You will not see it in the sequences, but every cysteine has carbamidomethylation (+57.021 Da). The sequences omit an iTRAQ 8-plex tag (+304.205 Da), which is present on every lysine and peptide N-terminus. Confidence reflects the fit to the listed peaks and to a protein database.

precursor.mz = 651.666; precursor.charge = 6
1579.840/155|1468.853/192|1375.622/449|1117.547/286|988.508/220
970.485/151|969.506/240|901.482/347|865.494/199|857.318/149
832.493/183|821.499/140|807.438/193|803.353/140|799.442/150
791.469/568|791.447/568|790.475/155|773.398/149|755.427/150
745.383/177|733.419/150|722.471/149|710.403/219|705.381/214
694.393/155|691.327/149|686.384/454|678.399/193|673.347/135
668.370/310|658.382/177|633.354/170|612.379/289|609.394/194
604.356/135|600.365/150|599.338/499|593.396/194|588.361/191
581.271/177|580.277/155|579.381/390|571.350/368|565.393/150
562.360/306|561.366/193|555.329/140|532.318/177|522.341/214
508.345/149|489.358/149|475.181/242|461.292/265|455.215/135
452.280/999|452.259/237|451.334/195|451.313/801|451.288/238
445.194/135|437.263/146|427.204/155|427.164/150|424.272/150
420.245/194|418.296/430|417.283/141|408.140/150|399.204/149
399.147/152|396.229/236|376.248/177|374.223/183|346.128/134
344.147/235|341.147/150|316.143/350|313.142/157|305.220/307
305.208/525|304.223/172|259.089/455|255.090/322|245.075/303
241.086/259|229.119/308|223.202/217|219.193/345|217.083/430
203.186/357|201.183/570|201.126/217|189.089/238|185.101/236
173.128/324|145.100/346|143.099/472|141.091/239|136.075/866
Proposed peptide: FFSSQSEEELISLDEYVENMKPDQK
Confidence: confident
Modifications: only the fixed ones
Molecular formula: C152[13C]21H270N39[15N]3O57S
Calculated mass: 3903.9856 Da
Matched intensity: 34%
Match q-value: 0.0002
Observed mass: 3903.952 Da
Order not shown by the fragments: L10-V17, N19-M20
Interpreted peaks:
| m/z | ion |
|---|---|
| 451.313 | y1 |
| 579.381 | y2 |
| 694.393 | y3 |
| 791.447 | y4 |
| 396.229 | y4 2+ |
| 612.379 | y5 2+ |
| 1468.853 | y7 |
| 799.442 | y8 2+ |
| 452.280 | b1 |
| 599.338 | b2 |
| 686.384 | b3 |
| 773.398 | b4 |
| 901.482 | b5 |
| 988.508 | b6 |
| 1117.547 | b7 |
| 1375.622 | b9 |
| 561.366 | y2-H2O |
| 562.360 | y2-NH3 |
| 668.370 | b3-H2O |
| 970.485 | b6-H2O |
| 571.350 | a2 |
| 658.382 | a3 |
| 408.140 | int DEY |
| 445.194 | int SLDE |
| 136.075 | imm. Y |

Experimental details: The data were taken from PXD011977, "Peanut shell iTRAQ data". The analysed material came from Arachis hypogaea. Experimental condition: run type: fraction series; material: shell; extract: high-pH reversed-phase peptide fraction; itraq channels: mixed treatment conditions. Proteolysis: trypsin. Spectra from TripleTOF 5600.